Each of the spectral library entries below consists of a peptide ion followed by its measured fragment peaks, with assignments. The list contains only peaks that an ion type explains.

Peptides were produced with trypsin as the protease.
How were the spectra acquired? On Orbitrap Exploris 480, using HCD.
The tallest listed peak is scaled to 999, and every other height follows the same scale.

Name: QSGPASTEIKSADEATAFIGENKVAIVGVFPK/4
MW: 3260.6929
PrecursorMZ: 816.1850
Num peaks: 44
101.071 185 a1
102.055 121 immonium E
120.081 316 immonium F
129.103 412 y1-H2O
147.113 60 y1
188.103 89 a2
216.098 142 b2
226.119 64 GPA internal
244.166 299 y2
353.146 107 b4-NH3
391.236 110 y3
424.184 111 b5-NH3
511.214 55 b6-NH3
547.328 66 y5
646.399 71 y6
679.403 94 y13++
735.940 69 y14++
736.441 97 y14++ isotope
740.322 67 b8-H2O
797.763 66 y23+++
809.478 138 y15++
811.684 464 prec-H2O++++
811.933 999 prec-NH3++++
812.183 942 prec-NH3++++ isotope
814.387 61 b17-NH3++
835.467 74 y24+++
844.990 103 y16++
853.412 96 b9-H2O
895.524 131 y17++
912.168 89 y26+++
912.497 176 y26+++ isotope
929.602 116 y9
931.024 86 y18++
941.179 120 y27+++
941.508 281 y27+++ isotope
995.557 88 y19++
997.208 67 y29+++
997.536 155 y29+++ isotope
1016.215 144 y30+++
1016.545 343 y30+++ isotope
1045.231 67 y31+++
1053.065 124 y20++
1132.110 161 y22++
1357.805 78 y13
Confidence in the match: 99%

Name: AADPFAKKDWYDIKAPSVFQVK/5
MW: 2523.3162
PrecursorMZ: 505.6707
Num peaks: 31
101.071 145 immonium Q
115.087 938 a2
120.081 934 immonium F
129.103 999 y1-H2O
130.087 122 y1-NH3
136.076 169 immonium Y
143.082 523 b2
147.113 204 y1
159.093 179 immonium W
246.181 164 y2
258.111 161 b3
261.159 112 y4++
357.214 88 y3-NH3
374.239 100 y3
402.734 606 y7++
438.253 71 y8++
502.299 89 y9++
521.310 492 y4
550.620 95 b14+++
558.845 175 y10++
616.361 176 y11++
620.381 153 y5
635.663 140 b17+++
675.035 179 y17+++
697.885 130 y12++
707.409 233 y6
724.054 182 y18+++
724.395 277 y18+++ isotope
756.414 439 y19+++
804.463 469 y7
875.500 286 y8
Confidence in the match: 99%

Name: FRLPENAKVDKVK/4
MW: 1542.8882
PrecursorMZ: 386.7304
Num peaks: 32
102.055 159 immonium E
120.081 550 immonium F
129.103 999 y1-H2O
130.087 169 y1-NH3
147.113 228 y1
209.135 65 b3++
246.182 52 y2
287.151 265 b2-NH3
304.177 454 b2
322.184 67 b5++
343.197 47 KVD internal
358.735 67 y6++
376.553 77 y10+++
382.226 57 prec-H2O++++
382.475 138 prec-NH3++++
389.266 120 a3
394.256 136 y7++
417.262 703 b3
442.268 80 y8-H2O++
442.768 90 y8-NH3++
451.280 261 y8++
466.280 82 y12+++
466.616 84 y12+++ isotope
489.309 98 y4
496.289 340 RLPE internal
506.794 226 y9-H2O++
515.800 95 y9++
540.277 43 PENAK internal
564.321 90 y10++
588.375 193 y5
643.358 82 b5
716.473 61 y6
Confidence in the match: 99%